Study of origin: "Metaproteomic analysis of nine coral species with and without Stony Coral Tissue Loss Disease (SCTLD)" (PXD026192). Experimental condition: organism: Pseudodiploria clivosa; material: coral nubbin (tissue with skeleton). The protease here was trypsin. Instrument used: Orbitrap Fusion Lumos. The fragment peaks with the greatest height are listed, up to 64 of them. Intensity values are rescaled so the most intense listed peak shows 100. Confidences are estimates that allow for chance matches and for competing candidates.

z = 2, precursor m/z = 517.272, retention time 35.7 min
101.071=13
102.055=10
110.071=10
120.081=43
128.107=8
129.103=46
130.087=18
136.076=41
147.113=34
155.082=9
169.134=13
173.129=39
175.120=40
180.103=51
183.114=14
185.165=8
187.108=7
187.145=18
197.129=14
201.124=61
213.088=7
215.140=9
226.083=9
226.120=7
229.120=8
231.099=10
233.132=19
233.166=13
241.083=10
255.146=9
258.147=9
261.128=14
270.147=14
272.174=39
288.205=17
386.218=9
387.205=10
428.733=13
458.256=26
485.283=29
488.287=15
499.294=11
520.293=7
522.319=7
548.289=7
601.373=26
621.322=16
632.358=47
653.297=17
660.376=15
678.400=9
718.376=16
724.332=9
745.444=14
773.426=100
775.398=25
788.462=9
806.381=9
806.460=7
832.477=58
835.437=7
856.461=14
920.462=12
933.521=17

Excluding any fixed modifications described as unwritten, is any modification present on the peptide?
Yes (oxidation on M2 and deamidation on Q7).

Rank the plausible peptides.
LM(ox)GDLAQ(deam)LR - 98%

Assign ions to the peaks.
175.120 y1; 197.129 b2-CH4SO; 233.132 a2; 261.128 b2; 288.205 y2; 387.205 y7²⁺; 488.287 y4; 601.373 y5; 773.426 y7; 856.461 y8-CH4SO; 920.462 y8

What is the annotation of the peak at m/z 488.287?
m/z 488.287 is assigned as y4, that is, the last 4 residues (AQLR), charge 1+.

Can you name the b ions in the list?
b2.

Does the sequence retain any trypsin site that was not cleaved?
None were missed.